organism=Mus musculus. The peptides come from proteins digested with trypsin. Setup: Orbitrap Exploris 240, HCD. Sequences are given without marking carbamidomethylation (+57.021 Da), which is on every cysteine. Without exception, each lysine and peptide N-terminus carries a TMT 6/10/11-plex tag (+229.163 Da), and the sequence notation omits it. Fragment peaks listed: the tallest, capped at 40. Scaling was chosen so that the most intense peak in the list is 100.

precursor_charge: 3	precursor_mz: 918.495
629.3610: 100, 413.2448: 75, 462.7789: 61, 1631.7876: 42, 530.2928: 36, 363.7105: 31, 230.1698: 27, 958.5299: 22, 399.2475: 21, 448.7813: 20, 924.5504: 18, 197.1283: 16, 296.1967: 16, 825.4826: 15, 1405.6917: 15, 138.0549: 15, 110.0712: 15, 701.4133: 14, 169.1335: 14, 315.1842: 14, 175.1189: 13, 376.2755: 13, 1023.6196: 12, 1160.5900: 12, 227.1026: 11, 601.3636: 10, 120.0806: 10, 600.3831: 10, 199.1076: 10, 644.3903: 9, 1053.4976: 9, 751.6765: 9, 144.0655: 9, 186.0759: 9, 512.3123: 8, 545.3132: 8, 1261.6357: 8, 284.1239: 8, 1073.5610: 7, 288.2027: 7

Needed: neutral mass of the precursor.
In daltons, 2752.463, from (m/z − 1.00728) × 3.

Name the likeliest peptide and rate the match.
YHVPVVVVPEGSTSDTQEQAILR (confidence 99%)

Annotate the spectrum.
110.0712 is H immonium, 169.1335 is int(VP-28), 175.1189 is y_1, 197.1283 is int(VP), 199.1076 is int(PE-28), 227.1026 is int(PE), 230.1698 is tag ion, 284.1239 is int(PEG), 288.2027 is y_2, 296.1967 is int(VPV), 315.1842 is b_3^2, 363.7105 is b_4^2, 413.2448 is b_5^2, 462.7789 is b_6^2, 512.3123 is b_7^2, 530.2928 is b_2, 600.3831 is y_5, 601.3636 is a_3, 629.3610 is b_3, 825.4826 is b_5, 924.5504 is b_6, 958.5299 is y_8, 1023.6196 is b_7, 1073.5610 is y_9, 1160.5900 is y_10, 1261.6357 is y_11, 1405.6917 is y_13, 1631.7876 is y_15

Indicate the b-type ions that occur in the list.
b2, b3, b4, b5, b6 and b7.

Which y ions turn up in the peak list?
y1, y2, y5, y8, y9, y10, y11, y13 and y15.